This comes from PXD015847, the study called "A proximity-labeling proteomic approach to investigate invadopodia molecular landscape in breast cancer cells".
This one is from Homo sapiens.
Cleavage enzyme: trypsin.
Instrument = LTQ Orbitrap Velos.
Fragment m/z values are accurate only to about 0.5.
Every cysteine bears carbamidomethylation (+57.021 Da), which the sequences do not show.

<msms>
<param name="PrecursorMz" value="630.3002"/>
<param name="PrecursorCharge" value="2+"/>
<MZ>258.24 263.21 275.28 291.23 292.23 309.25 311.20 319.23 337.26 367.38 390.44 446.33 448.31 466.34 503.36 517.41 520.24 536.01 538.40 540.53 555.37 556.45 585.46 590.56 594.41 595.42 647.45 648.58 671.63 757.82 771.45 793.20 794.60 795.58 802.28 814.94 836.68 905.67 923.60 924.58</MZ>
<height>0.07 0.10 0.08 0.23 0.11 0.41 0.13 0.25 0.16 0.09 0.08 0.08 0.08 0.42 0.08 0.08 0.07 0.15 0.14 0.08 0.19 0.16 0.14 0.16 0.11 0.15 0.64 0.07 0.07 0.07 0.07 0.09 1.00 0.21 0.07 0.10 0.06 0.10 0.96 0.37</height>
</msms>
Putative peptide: (ac)-FFEFGSLDQK
Posterior probability: 60%
Measured neutral mass: 1258.586 Da
Identified fragments:
258.24: y2-NH3+
275.28: y2+
309.25: a2+
319.23: b2-H2O+
337.26: b2+
390.44: y3+
448.31: b3-H2O+
466.34: b3+
503.36: y4+
536.01: y9++
585.46: a4+
590.56: y5+
595.42: b4-H2O+
647.45: y6+
648.58: y6+ M+1
794.60: y7+
795.58: y7+ M+1
923.60: y8+
924.58: y8+ M+1